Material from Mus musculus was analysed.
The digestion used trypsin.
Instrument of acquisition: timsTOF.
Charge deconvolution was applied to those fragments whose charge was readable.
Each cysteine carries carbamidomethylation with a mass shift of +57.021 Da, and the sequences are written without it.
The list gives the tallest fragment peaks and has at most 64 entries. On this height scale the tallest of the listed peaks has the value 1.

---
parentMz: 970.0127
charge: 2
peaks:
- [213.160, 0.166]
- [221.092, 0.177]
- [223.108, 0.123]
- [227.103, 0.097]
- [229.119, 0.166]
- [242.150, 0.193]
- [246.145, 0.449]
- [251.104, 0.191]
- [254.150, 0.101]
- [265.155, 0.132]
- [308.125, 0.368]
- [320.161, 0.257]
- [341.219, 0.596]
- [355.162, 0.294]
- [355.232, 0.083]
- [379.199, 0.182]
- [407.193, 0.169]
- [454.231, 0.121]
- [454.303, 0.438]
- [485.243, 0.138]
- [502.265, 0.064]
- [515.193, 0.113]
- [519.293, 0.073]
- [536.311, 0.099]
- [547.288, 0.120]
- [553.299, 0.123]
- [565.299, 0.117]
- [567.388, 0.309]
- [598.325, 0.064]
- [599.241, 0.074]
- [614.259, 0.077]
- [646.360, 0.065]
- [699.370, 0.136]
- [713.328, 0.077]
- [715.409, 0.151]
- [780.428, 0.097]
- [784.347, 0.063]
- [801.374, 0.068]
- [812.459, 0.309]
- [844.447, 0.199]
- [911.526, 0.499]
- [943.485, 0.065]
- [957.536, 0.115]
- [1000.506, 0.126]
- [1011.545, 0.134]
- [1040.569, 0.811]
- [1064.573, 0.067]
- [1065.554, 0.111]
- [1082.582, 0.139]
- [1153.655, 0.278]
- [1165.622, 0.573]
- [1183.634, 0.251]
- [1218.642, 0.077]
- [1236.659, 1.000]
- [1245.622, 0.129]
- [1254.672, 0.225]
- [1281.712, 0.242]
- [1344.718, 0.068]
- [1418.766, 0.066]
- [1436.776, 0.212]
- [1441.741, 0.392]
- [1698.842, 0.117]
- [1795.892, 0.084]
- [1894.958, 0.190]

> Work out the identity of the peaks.
- y2+, 265.155
- y4+, 485.243
- b2+, 213.160
- b3+, 341.219
- b4+, 454.303
- b5+, 567.388
- b9+, 1011.545
- b10+, 1082.582
- b11+, 1183.634
- b12+, 1254.672
- b10-H2O+, 1064.573
- b10-NH3+, 1065.554
- b11-H2O+, 1165.622
- b12-H2O+, 1236.659
- b14-H2O+, 1436.776
- SYG internal, 308.125
- YGV internal, 320.161
- LQL internal, 355.232
- SYGV internal, 407.193

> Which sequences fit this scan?
VLQLINDNTATALSYGVF
Confidence: 99%

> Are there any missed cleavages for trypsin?
Zero.

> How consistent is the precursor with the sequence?
The m/z should be 970.0122 in theory, so the error is +0.5 ppm.